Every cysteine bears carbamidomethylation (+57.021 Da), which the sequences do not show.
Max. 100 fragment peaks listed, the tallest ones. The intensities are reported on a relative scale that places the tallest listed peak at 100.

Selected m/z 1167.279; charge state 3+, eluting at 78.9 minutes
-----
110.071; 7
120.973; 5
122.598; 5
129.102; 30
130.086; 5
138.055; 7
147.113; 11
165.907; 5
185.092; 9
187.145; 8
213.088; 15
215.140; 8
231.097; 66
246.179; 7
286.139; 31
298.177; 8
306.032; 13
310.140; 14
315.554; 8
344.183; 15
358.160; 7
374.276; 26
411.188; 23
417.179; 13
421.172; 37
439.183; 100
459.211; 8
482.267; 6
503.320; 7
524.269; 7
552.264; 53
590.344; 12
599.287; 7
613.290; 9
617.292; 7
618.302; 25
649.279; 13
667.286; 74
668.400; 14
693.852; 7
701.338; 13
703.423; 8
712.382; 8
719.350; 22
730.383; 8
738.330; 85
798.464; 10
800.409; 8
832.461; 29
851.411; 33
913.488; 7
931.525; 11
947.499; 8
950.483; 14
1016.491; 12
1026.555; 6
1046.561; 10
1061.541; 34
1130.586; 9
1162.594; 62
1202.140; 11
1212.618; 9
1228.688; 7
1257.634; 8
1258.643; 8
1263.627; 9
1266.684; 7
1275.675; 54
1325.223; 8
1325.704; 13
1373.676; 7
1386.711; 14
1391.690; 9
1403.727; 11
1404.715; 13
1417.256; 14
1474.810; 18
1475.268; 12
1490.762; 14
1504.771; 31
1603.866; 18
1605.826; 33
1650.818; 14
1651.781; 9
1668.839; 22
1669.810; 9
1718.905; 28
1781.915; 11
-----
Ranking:
* [Gln->pyro-Glu]-QPTELDALVFGHLYTILTTQLTNDELSEKVK [high]
PTMs: cyclisation to pyroglutamate on the N-terminus
Molecular formula: C158H251N37O52
Theoretical neutral mass: 3498.8134 Da
Intensity explained: 72%
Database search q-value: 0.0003
From protein: Metaxin-2 (MTX2, O75431)
Location: 207-237
Measured neutral mass: 3498.815 Da
Residues whose order the peaks leave open: Q1-T3, G11-L13, Y14-T15, D24-E25
Ion assignments: Imm-H = 110.07, y1-H2O = 129.10, y1-NH3 = 130.09, y1 = 147.11, internal TI-CO = 187.15, internal TE-H2O = 213.09, internal TI = 215.14, internal TE = 231.10, y2 = 246.18, b3 = 310.14, internal TEL = 344.18, internal ELD = 358.16, y3 = 374.28, a4 = 411.19, b4-H2O = 421.17, b4 = 439.18, y4 = 503.32, a5 = 524.27, b5 = 552.26, y5 = 590.34, b6-H2O = 649.28, b6 = 667.29, b13-H2O^2 = 693.85, y6 = 703.42, b7 = 738.33, b8 = 851.41, y8 = 947.50, b9 = 950.48, y9 = 1061.54, y10 = 1162.59, y21^2 = 1202.14, y11-NH3 = 1258.64, y22-H2O^2 = 1266.68, y11 = 1275.68, y23^2 = 1325.22, b13-H2O = 1386.71, y12 = 1403.73, b13 = 1404.72, y25^2 = 1417.26, y26^2 = 1474.81, b27-NH3^2 = 1490.76, y13 = 1504.77, y14 = 1605.83, b15-H2O = 1650.82, b15-NH3 = 1651.78, b15 = 1668.84, y15 = 1718.91, b16 = 1781.92

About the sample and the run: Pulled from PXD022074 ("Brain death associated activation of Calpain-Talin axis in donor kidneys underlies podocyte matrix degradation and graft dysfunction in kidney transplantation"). The sample was prepared from Homo sapiens. The sample: run type: fraction series; material: kidney cortex biopsy, pooled; fraction: gel slice 19. The peptides result from digestion with trypsin. MS used: Q Exactive HF.